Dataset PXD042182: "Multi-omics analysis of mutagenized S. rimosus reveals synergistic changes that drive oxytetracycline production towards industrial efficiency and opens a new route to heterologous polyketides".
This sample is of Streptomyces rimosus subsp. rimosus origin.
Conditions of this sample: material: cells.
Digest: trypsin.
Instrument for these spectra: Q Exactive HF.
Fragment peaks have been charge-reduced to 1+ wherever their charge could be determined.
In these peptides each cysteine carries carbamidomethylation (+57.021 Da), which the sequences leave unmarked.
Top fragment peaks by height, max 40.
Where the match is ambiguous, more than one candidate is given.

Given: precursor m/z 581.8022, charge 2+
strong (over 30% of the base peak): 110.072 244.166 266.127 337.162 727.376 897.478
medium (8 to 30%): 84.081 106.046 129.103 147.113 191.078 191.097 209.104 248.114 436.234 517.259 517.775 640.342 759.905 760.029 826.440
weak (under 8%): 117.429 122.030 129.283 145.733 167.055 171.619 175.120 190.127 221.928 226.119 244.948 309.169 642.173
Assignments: 147.113 y1, 244.166 y2, 640.342 y6, 727.376 y7, 826.440 y8, 897.478 y9, 517.775 y10^2, 266.127 b3, 337.162 b4, 436.234 b5, 129.103 y1-H2O, 248.114 b3-H2O, 309.169 a4, 209.104 HA internal, 226.119 PQ internal, 84.081 immonium K-NH3, 110.072 immonium H
Call: AGHAVSPQGNPK
ID confidence: confident
Modifications: none; Molecular formula: C49H79N17O16; Precursor mass error: +0.7 ppm; Matched intensity: 76%; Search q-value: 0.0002; Species: Streptomyces rimosus; Measured neutral mass: 1161.590 Da; Residues whose order the peaks leave open: A1-G2, P7-N10